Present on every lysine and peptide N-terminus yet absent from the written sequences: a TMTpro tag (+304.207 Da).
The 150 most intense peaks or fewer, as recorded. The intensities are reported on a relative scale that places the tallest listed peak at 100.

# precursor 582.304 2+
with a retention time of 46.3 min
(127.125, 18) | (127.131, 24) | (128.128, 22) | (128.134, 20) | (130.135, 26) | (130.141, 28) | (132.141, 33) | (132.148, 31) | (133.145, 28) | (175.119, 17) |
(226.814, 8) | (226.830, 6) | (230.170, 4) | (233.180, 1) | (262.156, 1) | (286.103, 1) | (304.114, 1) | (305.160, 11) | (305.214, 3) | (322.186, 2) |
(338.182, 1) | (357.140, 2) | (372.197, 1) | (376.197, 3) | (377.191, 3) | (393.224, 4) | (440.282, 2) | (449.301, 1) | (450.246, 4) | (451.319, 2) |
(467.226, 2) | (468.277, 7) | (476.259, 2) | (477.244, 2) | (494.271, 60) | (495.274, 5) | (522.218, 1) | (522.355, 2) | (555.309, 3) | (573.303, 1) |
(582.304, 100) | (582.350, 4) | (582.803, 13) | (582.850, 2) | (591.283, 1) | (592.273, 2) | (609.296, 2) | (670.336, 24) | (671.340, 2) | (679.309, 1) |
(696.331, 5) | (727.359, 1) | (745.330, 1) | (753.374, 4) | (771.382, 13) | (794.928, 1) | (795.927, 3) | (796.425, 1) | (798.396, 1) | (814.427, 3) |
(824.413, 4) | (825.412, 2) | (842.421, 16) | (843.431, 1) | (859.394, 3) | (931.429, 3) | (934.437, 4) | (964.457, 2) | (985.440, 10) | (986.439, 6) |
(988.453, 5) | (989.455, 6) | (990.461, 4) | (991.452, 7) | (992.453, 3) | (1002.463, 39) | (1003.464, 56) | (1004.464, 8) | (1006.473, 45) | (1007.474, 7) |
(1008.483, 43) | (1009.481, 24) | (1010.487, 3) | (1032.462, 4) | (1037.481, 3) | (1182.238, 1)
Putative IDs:
1) YSDTAFR: 99%
Mods: only the fixed ones | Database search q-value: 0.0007 | Source protein: DNA 3'-5' helicase (Bd3139, Q6MIL6) | Residues: 943-949
Ion assignments:
- reporter ion, 127.125
- reporter ion, 127.131
- reporter ion, 128.128
- reporter ion, 128.134
- reporter ion, 130.135
- reporter ion, 130.141
- reporter ion, 132.141
- reporter ion, 132.148
- reporter ion, 133.145
- y1, 175.119
- int. SDT-H2O, 286.103
- int. SDT, 304.114
- y2-NH3, 305.160
- cleaved tag, 305.214
- y2, 322.186
- y3-NH3, 376.197
- y3, 393.224
- a1, 440.282
- b1, 468.277
- y4-H2O, 476.259
- y4-NH3, 477.244
- y4, 494.271
- y4 M+1, 495.274
- b2, 555.309
- precursor-H2O 2+, 573.303
- precursor 2+, 582.304
- precursor 2+ M+1, 582.803
- y5-H2O, 591.283
- y5-NH3, 592.273
- y5, 609.296
- b3, 670.336
- b3 M+1, 671.340
- y6-NH3, 679.309
- y6, 696.331
- b4-H2O, 753.374
- b4, 771.382
- a5, 814.427
- b5-H2O, 824.413
- b5-H2O M+1, 825.412
- b5, 842.421
- b5 M+1, 843.431

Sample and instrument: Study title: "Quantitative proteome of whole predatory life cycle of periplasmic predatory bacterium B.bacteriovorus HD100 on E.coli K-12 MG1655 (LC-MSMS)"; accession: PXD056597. Taxon: Bdellovibrio bacteriovorus HD100. Conditions of this sample: strain: HD100 and K-12 MG1655; material: cell pellet; genotype: wild type; medium: Ca/HEPES buffer. For digestion, trypsin was used. MS used: Orbitrap Fusion Lumos.